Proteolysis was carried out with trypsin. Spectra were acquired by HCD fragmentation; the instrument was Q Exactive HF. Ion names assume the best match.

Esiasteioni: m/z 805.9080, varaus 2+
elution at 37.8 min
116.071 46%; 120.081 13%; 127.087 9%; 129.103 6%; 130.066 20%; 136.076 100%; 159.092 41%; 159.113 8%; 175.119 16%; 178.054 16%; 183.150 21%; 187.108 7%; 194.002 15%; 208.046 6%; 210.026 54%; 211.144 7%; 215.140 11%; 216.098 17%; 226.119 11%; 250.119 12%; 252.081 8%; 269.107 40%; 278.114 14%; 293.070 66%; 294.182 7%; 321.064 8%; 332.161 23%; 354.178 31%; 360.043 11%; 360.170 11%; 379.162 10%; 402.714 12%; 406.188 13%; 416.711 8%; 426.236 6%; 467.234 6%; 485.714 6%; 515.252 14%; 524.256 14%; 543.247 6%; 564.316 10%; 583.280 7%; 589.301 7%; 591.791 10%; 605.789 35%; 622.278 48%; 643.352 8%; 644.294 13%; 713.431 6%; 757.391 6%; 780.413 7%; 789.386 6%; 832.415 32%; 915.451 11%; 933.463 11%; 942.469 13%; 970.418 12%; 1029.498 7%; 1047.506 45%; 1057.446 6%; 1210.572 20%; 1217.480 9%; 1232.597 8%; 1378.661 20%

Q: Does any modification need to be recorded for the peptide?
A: Negative.

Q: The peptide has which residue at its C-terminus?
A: P (proline).

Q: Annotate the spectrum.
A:
116.071,y1 +P
215.140,y2 +V
269.107,b2 +MH
622.278,b5 +PQQ
832.415,b7 +PI
416.711,b7^2
933.463,b8 +T
467.234,b8^2
1047.506,b9 +N
524.256,b9^2
1210.572,b10 +Y
605.789,b10^2
915.451,b8-18
1029.498,b9-18
515.252,b9-18^2
1378.661,b12-18
159.113,int VS-28
183.150,int PI-28
187.108,int VS
211.144,int PI
216.098,int TN
226.119,int PQ
250.119,int NY-28
278.114,int NY
354.178,int PQQ
379.162,int TNY
426.236,int PITN
564.316,int PQQPI
589.301,int PITNY
136.076,imm(Y)

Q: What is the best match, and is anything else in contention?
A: MHPQQPITNYVSVP (99%)

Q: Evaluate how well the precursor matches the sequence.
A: With a calculated m/z of 805.9034, the error comes to +5.7 ppm.

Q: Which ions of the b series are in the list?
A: b2, b5, b7, b8, b9 and b10.

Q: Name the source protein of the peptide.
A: Glyoxalase/Bleomycin resistance-like N-terminal domain-containing protein (NITINOP_1534, A0A0S4KT75), residues 74 to 87.

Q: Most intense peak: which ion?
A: The peak at m/z 136.076 is assigned to imm(Y), which represents the immonium ion of tyrosine.